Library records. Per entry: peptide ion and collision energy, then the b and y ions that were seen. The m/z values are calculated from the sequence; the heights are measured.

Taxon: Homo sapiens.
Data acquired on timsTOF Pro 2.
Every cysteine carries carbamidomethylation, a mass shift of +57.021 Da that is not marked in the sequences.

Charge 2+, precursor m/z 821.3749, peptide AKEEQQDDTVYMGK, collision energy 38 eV
[200.139,54%] "b2+"
[329.182,64%] "b3+"
[335.175,85%] "y3+"
[458.225,41%] "b4+"
[498.238,72%] "y4+"
[586.283,51%] "b5+"
[597.307,24%] "y5+"
[698.354,53%] "y6+"
[714.342,23%] "b6+"
[813.381,37%] "y7+"
[928.408,20%] "y8+"
[944.396,20%] "b8+"
[1045.443,35%] "b9+"
[1056.467,100%] "y9+"
[1144.512,25%] "b10+"
[1184.525,19%] "y10+"
[1307.575,42%] "b11+"
[1313.568,32%] "y11+"
[1438.615,9%] "b12+"
[1442.610,34%] "y12+"

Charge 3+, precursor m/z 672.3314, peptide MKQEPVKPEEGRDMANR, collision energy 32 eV
[260.143,54%] "b2+"
[410.198,64%] "y7++"
[474.719,100%] "y8++"
[517.244,9%] "b4+"
[587.767,39%] "y10++"
[651.815,53%] "y11++"
[749.875,89%] "y13++"
[814.396,54%] "y14++"
[878.426,76%] "y15++"
[1174.527,20%] "y10+"

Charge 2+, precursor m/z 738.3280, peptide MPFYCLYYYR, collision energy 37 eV
[338.182,100%] "y2+"
[376.169,32%] "b3+"
[501.246,35%] "y3+"
[539.232,17%] "b4+"
[664.309,21%] "y4+"
[699.263,44%] "b5+"
[777.393,63%] "y5+"
[937.424,76%] "y6+"
[975.410,32%] "b7+"
[1100.487,7%] "y7+"
[1247.555,46%] "y8+"
[1344.608,35%] "y9+"

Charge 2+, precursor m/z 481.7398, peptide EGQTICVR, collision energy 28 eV
[434.218,100%] "y3+"
[547.302,61%] "y4+"
[648.350,29%] "y5+"
[776.408,30%] "y6+"
[833.430,45%] "y7+"

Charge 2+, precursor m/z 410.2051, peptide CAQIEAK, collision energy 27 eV
[232.075,100%] "b2+"
[347.193,72%] "y3+"
[360.134,29%] "b3+"
[460.277,47%] "y4+"
[473.218,81%] "b4+"
[588.335,31%] "y5+"
[659.372,72%] "y6+"

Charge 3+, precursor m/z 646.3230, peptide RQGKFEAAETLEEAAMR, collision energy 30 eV
[306.159,14%] "y2+"
[373.701,27%] "b6++"
[377.197,26%] "y3+"
[409.219,70%] "b7++"
[444.738,43%] "b8++"
[448.234,21%] "y4+"
[460.729,33%] "y8++"
[470.283,14%] "b4+"
[509.259,59%] "b9++"
[559.783,26%] "b10++"
[577.276,100%] "y5+"
[616.325,57%] "b11++"
[617.352,12%] "b5+"
[680.846,37%] "b12++"
[706.319,32%] "y6+"
[734.343,27%] "y13++"
[745.368,54%] "b13++"
[746.394,39%] "b6+"
[816.405,33%] "b15++"
[817.432,30%] "b7+"
[819.403,34%] "y7+"
[888.469,19%] "b8+"
[920.451,19%] "y8+"
[1017.511,15%] "b9+"
[1049.493,6%] "y9+"
[1118.559,7%] "b10+"
[1120.530,22%] "y10+"

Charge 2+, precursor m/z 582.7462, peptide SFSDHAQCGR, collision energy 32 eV
[322.140,51%] "b3+"
[437.167,27%] "b4+"
[520.230,25%] "y4+"
[574.226,30%] "b5+"
[591.267,100%] "y5+"
[645.263,26%] "b6+"
[728.326,15%] "y6+"
[843.353,53%] "y7+"
[930.385,16%] "y8+"
[1077.453,40%] "y9+"